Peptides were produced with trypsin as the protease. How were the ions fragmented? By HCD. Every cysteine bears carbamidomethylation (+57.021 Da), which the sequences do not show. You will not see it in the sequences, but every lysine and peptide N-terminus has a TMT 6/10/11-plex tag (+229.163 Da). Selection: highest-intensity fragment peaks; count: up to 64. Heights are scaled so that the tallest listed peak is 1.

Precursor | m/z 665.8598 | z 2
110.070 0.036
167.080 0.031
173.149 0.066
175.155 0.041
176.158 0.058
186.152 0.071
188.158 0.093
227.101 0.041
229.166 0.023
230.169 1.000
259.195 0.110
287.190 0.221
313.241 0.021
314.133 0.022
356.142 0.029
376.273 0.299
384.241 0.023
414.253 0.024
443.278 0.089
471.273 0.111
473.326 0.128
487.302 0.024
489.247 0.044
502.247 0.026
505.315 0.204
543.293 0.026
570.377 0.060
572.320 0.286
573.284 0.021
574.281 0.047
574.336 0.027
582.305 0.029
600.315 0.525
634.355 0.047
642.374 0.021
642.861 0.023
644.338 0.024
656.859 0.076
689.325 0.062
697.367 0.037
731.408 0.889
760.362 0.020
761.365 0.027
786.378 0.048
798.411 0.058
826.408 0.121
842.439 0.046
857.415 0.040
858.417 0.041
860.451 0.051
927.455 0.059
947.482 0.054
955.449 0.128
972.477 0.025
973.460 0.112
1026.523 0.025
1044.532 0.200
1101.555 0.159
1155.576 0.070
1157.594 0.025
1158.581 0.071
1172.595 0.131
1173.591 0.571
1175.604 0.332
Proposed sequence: GPSEPEEK
Confidence in the match: very high
Precursor mass error: -9.9 ppm
Bond coverage: 7 of 7
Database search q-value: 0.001
Order not fixed by the main ion series: none
Interpreted peaks:
- y1, 376.273
- y2, 505.315
- y3, 634.355
- y4, 731.408
- y5, 860.451
- y6, 947.482
- y7, 1044.532
- b1, 287.190
- b2, 384.241
- b3, 471.273
- b4, 600.315
- b5, 697.367
- b6, 826.408
- b7, 955.449
- y2-H2O, 487.302
- y5-H2O, 842.439
- y7-H2O, 1026.523
- b4-H2O, 582.305
- a1, 259.195
- a3, 443.278
- a4, 572.320
- a6, 798.411
- a7, 927.455
- prec-H2O^2, 656.859
- int. EP, 227.101
- int. PSE, 314.133
- int. EPE, 356.142
- cleaved tag, 230.169